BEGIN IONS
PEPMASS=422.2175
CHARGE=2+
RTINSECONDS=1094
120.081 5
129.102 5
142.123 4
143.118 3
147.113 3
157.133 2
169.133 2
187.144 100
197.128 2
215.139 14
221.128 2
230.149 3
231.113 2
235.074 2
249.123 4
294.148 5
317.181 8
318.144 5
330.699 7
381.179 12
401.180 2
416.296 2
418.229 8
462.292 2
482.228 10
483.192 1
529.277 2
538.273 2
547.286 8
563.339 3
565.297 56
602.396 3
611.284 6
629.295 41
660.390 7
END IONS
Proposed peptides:
- TIFTSM(ox)K, probability 99%
Theoretical neutral mass: 842.4208 Da; Bond coverage: 5 of 6; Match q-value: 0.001; Protein: Arsenical pump-driving ATPase (SS50377_15431, V6LK67); Residues: 165-171; Measured neutral mass: 842.420 Da
Marked peaks: 147.11 = y1; 294.15 = y2; 381.18 = y3; 482.23 = y4; 629.30 = y5; 215.14 = b2; 129.10 = y1-H2O; 230.15 = y2-CH4SO; 317.18 = y3-CH4SO; 418.23 = y4-CH4SO; 565.30 = y5-CH4SO; 611.28 = y5-H2O; 197.13 = b2-H2O; 187.14 = a2; 221.13 = int(FT-CO); 231.11 = int(FT-H2O); 235.07 = int(SM(ox)); 249.12 = int(FT); 483.19 = int(FTSM(ox)); 120.08 = immonium F

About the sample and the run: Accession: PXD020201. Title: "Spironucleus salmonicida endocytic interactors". The origin of the sample is Spironucleus salmonicida. The study looks at the endocytic system of Giardia lamblia and related metamonads, including clathrin heavy chain (CHC) and light chain across lineages. For Spironucleus salmonicida, HA-tagged CHC interactors were identified by native (non-cross-linked) co-immunoprecipitation, with co-IPs from non-transgenic wild-type parasites as controls. The sample: extract: native anti-HA co-immunoprecipitation eluate. The proteins had been digested by trypsin. The data come from Orbitrap Fusion Lumos.